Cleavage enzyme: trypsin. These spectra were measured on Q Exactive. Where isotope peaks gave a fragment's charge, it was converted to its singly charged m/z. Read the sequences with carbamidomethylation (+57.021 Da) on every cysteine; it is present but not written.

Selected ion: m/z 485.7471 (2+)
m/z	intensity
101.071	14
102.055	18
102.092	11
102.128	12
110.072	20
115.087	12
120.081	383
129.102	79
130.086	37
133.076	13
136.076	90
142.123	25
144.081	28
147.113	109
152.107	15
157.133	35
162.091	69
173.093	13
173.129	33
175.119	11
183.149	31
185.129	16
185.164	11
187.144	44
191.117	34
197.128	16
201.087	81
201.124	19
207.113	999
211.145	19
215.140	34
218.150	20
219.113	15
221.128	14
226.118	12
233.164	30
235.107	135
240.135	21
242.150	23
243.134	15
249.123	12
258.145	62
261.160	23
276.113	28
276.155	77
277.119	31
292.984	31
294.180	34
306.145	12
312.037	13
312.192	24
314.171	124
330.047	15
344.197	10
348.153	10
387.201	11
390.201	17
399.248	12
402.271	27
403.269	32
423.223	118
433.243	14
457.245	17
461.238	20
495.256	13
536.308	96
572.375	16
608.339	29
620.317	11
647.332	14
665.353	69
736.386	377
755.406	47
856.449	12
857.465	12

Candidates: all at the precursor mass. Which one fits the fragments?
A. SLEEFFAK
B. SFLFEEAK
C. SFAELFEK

C = SFAELFEK.

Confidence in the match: 99%
Fragment annotation: imm. E = 102.055 | imm. F = 120.081 | y1-H2O = 129.102 | y1-NH3 = 130.086 | y1 = 147.113 | int(AE-CO) = 173.093 | int(FA-CO) = 191.117 | int(AE) = 201.087 | a2 = 207.113 | int(EL-CO) = 215.140 | int(FA) = 219.113 | int(LF-CO) = 233.164 | b2 = 235.107 | int(EL) = 243.134 | int(FE-CO) = 249.123 | y2-H2O = 258.145 | int(LF) = 261.160 | y2 = 276.155 | int(FE) = 277.119 | b3 = 306.145 | int(AEL) = 314.171 | int(FAE) = 348.153 | int(ELF) = 390.201 | y3 = 423.223 | int(FAEL) = 461.238 | y4 = 536.308 | y5 = 665.353 | y6 = 736.386